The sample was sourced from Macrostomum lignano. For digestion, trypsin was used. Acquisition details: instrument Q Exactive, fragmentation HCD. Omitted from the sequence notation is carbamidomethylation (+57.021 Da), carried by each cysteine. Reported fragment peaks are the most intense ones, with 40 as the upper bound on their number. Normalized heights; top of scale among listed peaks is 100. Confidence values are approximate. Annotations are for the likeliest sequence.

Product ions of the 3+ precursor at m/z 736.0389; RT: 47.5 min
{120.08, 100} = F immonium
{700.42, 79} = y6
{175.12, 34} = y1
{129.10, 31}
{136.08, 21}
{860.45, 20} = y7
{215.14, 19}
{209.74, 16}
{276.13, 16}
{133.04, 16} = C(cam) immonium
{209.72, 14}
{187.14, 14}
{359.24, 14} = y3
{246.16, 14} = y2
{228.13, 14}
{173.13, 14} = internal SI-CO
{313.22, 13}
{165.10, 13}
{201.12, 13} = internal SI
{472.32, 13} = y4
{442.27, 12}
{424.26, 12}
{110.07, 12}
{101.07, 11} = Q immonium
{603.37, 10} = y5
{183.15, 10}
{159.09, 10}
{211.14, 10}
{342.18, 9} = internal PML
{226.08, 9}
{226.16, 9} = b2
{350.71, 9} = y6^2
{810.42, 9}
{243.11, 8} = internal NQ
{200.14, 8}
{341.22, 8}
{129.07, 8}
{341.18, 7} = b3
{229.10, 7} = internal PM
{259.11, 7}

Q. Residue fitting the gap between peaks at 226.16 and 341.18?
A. The distance between the peaks is 115.02, which fits the residue mass of aspartate (D), 115.03.

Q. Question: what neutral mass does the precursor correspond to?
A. Result 2205.095 Da; calc: (m/z − 1.00728) × 3.

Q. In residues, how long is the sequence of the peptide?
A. A total of 19 residues.

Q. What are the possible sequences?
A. PKDLFSSISENQCPMLLAR, 0.99

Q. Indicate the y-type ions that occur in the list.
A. y1, y2, y3, y4, y5, y6 and y7.

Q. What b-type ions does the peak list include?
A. b2 and b3.